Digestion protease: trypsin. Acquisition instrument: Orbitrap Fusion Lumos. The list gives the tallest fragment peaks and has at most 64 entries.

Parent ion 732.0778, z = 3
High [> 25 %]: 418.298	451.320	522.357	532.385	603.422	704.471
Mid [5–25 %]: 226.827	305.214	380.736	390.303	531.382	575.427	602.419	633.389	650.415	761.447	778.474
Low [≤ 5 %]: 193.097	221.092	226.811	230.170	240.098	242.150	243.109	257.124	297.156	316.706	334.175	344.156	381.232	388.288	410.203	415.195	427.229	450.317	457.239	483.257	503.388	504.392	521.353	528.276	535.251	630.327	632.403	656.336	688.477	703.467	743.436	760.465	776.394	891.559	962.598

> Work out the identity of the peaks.
y1 451.320, y2 522.357, y3 650.415, y4 778.474, y5 891.559, y6 962.598, b2 221.092, b3 334.175, b5 535.251, b8 776.394, y3-18 632.403, y3-17 633.389, y4-18 760.465, y4-17 761.447, y4-17^2 381.232, b6-18 630.327, a2 193.097, internal LGA 242.150, internal GGQ 243.109, internal GQA 257.124, internal TGGQ 344.156, cleaved tag 305.214

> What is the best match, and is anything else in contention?
1. GYINSLGALTGGQALQQAK(tmtpro) [firm]

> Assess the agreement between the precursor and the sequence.
The deviation from the calculated m/z of 732.0766 is +1.7 ppm.

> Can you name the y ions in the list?
y1, y2, y3, y4, y5 and y6.